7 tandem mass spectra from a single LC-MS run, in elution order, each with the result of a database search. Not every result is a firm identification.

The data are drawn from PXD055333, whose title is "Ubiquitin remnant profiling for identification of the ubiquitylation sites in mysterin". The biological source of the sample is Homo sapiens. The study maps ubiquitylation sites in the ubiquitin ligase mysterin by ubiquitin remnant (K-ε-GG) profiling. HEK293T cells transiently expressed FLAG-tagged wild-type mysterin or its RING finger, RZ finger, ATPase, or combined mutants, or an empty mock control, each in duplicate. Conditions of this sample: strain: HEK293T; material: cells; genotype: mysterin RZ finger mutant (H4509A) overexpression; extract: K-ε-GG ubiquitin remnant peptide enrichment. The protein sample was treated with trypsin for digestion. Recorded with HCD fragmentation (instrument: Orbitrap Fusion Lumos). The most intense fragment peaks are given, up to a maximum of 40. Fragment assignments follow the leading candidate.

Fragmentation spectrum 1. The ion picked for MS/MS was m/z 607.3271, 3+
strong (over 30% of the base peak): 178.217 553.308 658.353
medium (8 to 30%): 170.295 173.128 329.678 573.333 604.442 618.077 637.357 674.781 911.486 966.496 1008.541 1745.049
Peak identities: y6 = 658.353, y6²⁺ = 329.678, y9 +GPV = 911.486, y10 +P = 1008.541, y11²⁺ +P = 553.308, b10 = 966.496, a2 = 173.128
Top hit: SLGK(gg)GSAPPGPVPEGSIR - 0.90
Precursor mass error: +0.4 ppm
Cleavages seen: 5 of 17
From protein: Glutathione S-transferase omega-1 (GSTO1, P78417)

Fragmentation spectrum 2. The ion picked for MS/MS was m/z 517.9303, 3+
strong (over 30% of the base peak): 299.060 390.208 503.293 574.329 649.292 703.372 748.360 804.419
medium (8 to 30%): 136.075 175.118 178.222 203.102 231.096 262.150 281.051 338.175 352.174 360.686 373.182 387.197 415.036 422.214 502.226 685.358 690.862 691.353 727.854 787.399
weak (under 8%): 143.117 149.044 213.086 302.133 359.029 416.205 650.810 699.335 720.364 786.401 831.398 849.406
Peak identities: y1 +R = 175.118, y2 +S = 262.150, y3 +Q = 390.208, y4 +L = 503.293, y5 +A = 574.329, y6 +E = 703.372, y7 +T = 804.419, b3 +SGK(gg) = 387.197, b4 +D = 502.226, b5 +F = 649.292, b6 +V = 748.360, b7 +T = 849.406, y3-NH3 = 373.182, y6-H2O = 685.358, y7-H2O = 786.401, y7-NH3 = 787.399, b7-H2O = 831.398, b7-H2O²⁺ = 416.205, a6 = 720.364, int(TE-CO) = 203.102, int(TE-H2O) = 213.086, int(TE) = 231.096, int(TEA) = 302.133
Top hit: SGK(gg)DFVTEALQSR - 0.99
Precursor mass error: +0.1 ppm
Cleavages seen: 10 of 12
From protein: Phosphomevalonate kinase (PMVK, Q15126)

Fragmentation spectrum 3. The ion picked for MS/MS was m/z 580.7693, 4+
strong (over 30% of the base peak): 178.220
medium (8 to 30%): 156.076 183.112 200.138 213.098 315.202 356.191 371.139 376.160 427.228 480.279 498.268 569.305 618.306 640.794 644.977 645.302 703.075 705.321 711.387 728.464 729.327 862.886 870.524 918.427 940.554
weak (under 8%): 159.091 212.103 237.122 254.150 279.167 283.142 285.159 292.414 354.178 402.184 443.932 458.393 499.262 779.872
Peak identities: y1 +H = 156.076, y2 +G = 213.098, y3 +Y = 376.160, y4 +K(gg) = 618.306, y13²⁺ = 918.427, y14³⁺ +P = 644.977, y5-NH3 = 729.327, b3-NH3 = 371.139, b10-H2O²⁺ = 640.794, b11-H2O²⁺ = 705.321, a2 = 200.138, int(LDNR) = 499.262, W immonium = 159.091
Top hit: QVC(cam)PLDNREWEFQK(gg)YGH - 0.90
Precursor mass error: -0.4 ppm
Cleavages seen: 6 of 16
From protein: E3 ubiquitin-protein ligase RBX1 (RBX1, P62877)

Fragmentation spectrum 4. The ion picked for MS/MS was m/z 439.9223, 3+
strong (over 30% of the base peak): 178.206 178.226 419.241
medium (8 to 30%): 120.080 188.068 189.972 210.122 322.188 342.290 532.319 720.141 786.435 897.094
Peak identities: y2 +FR = 322.188, y3 +P = 419.241, y3²⁺ = 210.122, y4 +L = 532.319, b6 = 786.435, F immonium = 120.080
Top hit: TTK(gg)DIILPFR - 0.90
Precursor mass error: -0.1 ppm
Cleavages seen: 3 of 9
From protein: AP-2 complex subunit mu (AP2M1, Q96CW1)

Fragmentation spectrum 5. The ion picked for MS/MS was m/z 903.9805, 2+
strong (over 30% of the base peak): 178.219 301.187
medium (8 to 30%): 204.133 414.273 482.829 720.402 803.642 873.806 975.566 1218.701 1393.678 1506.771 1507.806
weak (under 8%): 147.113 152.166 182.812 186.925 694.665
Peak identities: y1 +K = 147.113, y2 +G = 204.133, y3 +P = 301.187, y4 +L = 414.273, y9 = 975.566, b10 = 1393.678, b11 +L = 1506.771
Top hit: WFQQK(gg)YDGIILPGK - 0.90
Precursor mass error: -0.0 ppm
Cleavages seen: 5 of 13
From protein: Large ribosomal subunit protein uL5 (RPL11, P62913)

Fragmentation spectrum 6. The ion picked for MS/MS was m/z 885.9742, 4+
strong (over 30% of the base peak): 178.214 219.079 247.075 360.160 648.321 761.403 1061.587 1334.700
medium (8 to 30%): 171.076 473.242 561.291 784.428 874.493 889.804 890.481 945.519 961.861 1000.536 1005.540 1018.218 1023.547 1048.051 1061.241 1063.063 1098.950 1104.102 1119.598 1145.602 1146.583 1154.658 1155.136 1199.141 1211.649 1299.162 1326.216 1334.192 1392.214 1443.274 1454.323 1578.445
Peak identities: y5 = 561.291, y6 +S = 648.321, y7 +L = 761.403, y8 +L = 874.493, y9 +A = 945.519, y11 +AE = 1145.602, y19²⁺ = 1104.102, y25³⁺ = 961.861, y27³⁺ +AN = 1023.547, y28³⁺ +L = 1061.241, y29³⁺ +L = 1098.950, b2 +DM = 247.075, b3 +L = 360.160, b4 +L = 473.242, b12 = 1334.700, b23²⁺ = 1334.192, b23³⁺ = 889.804, a2 = 219.079
Top hit: DMLLANPHELSLLK(gg)ERNPPLAEALLSGDLEK - 0.90
Precursor mass error: +0.5 ppm
Cleavages seen: 11 of 30
From protein: Protein DDI1 homolog 2 (DDI2, Q5TDH0)

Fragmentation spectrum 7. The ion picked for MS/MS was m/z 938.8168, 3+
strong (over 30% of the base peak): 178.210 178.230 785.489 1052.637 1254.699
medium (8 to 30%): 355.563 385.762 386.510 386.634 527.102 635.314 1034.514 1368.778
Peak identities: y7 = 785.489, y10 +PGI = 1052.637, y12 +SD = 1254.699
Top hit: EGIDSEC(cam)GPFIK(gg)LSDPGIPITVLSR - 0.60